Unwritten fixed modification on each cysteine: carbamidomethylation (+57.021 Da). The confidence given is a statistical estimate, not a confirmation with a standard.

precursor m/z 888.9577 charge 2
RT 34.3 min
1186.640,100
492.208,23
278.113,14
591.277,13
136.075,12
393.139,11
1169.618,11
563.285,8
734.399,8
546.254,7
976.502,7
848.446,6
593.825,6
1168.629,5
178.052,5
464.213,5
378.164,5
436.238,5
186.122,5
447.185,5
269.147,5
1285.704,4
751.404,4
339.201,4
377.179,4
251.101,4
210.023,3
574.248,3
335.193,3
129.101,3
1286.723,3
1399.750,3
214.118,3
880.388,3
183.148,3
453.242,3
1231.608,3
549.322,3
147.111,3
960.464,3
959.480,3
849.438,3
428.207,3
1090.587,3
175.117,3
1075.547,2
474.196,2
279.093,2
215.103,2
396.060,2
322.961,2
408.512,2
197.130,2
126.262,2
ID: VDYNVPIQNGQITSTK
Certainty: secure, 99%
Formula: C77H125N21O27 | Monoisotopic mass: 1775.9054 Da | Mass error: -2.5 ppm | Cleavages seen: 11 of 15 | Neutral mass: 1775.901 Da | Order not fixed by the main ion series: V1-D2, P6-I7, G10-Q11, S14-T15
Fragment annotation:
1186.640,100 <y11>
492.208,23 <b4>
278.113,14 <internal YN>
591.277,13 <b5>
136.075,12 <Imm-Y>
393.139,11 <internal DYN>
1169.618,11 <y11-NH3>
563.285,8 <none>
734.399,8 <y7>
546.254,7 <none>
976.502,7 <y9>
848.446,6 <y8>
593.825,6 <y11²⁺>
1168.629,5 <y11-H2O>
178.052,5 <none>
464.213,5 <a4>
378.164,5 <b3>
436.238,5 <y4>
186.122,5 <internal NV-CO>
447.185,5 <none>
269.147,5 <none>
1285.704,4 <y12>
751.404,4 <none>
339.201,4 <internal PIQ>
377.179,4 <internal YNV>
251.101,4 <none>
210.023,3 <none>
574.248,3 <b5-NH3>
335.193,3 <y3>
129.101,3 <y1-H2O>
1286.723,3 <none>
1399.750,3 <y13>
214.118,3 <internal NV>
880.388,3 <none>
183.148,3 <none>
453.242,3 <internal PIQN>
1231.608,3 <none>
549.322,3 <y5>
147.111,3 <y1>
960.464,3 <none>
959.480,3 <y9-NH3>
849.438,3 <none>
428.207,3 <none>
1090.587,3 <none>
175.117,3 <none>
1075.547,2 <none>
474.196,2 <b4-H2O>
279.093,2 <none>
215.103,2 <b2>
396.060,2 <none>
322.961,2 <none>
408.512,2 <none>
197.130,2 <none>
126.262,2 <none>

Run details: Protein cleavage by trypsin. The instrument in this experiment was LTQ Orbitrap Elite; ions were fragmented by HCD.